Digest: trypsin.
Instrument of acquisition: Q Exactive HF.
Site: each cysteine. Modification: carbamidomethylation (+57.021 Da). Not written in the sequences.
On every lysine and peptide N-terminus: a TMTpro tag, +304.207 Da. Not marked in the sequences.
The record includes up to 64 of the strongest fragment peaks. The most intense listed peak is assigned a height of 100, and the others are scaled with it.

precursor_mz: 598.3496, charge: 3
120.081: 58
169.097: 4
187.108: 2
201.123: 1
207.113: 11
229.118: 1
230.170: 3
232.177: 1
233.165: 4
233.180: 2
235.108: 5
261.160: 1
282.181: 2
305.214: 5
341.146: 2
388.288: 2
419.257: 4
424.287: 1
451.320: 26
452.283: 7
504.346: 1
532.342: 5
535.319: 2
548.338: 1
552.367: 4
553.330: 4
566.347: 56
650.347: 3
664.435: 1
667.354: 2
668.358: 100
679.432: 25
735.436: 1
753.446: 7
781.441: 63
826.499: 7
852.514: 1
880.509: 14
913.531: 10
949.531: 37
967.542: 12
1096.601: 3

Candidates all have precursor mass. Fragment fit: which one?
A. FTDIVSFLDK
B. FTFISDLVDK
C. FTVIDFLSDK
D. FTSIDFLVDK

Answer: A (FTDIVSFLDK).

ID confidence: very strong, 99%
What each peak is:
y1	451.32
y2	566.35
y3	679.43
y4	826.50
y5	913.53
b1	452.28
b2	553.33
b3	668.36
b4	781.44
b5	880.51
b6	967.54
y2-H2O	548.34
b2-H2O	535.32
b3-H2O	650.35
b6-H2O	949.53
b7-H2O	1096.60
a1	424.29
a4	753.45
a5	852.51
VS-H2O internal	169.10
VS internal	187.11
DI-CO internal	201.12
SF-CO internal	207.11
DI internal	229.12
FL-CO internal	233.17
SF internal	235.11
FL internal	261.16
imm. F	120.08
intact tag	305.21